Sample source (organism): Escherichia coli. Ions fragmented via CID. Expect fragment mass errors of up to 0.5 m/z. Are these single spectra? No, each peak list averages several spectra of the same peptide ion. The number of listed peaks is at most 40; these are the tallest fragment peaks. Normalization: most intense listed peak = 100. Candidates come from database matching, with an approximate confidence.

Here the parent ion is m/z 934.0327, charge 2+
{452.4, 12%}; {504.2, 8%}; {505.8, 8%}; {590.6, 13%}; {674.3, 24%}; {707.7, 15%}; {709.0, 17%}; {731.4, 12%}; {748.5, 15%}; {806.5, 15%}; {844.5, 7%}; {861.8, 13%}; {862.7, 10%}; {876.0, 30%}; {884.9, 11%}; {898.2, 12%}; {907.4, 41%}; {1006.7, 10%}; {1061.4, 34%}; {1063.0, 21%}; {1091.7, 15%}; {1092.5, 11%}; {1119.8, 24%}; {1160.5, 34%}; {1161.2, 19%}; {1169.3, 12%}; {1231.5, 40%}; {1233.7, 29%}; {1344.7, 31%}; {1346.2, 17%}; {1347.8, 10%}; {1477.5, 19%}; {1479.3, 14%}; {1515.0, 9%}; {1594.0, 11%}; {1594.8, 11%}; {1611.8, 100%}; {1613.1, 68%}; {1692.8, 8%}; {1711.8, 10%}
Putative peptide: VRPGILAVEALNLMQSR - near certain, 99%
Theoretical neutral mass: 1866.0509 Da; Cleavages seen: 11 of 16; Source protein: Arabinose 5-phosphate isomerase KdsD (kdsD, P45395); Residues: 284-300; Organism: Escherichia coli; Order not fixed by the main ion series: G4-I5, E9-A10, L13-S16
Fragment matches:
y15: 1611.8
y11: 1231.5
y9: 1061.4
y10: 1160.5
y12: 1344.7
b12: 1233.7
b11: 1119.8
b8: 806.5
y6: 748.5
b7: 707.7
a11: 1091.7
y6-NH3: 731.4
y16 2+: 884.9
b10: 1006.7
y14: 1515.0
y4-NH3: 504.2
b16: 1692.8
y7-NH3: 844.5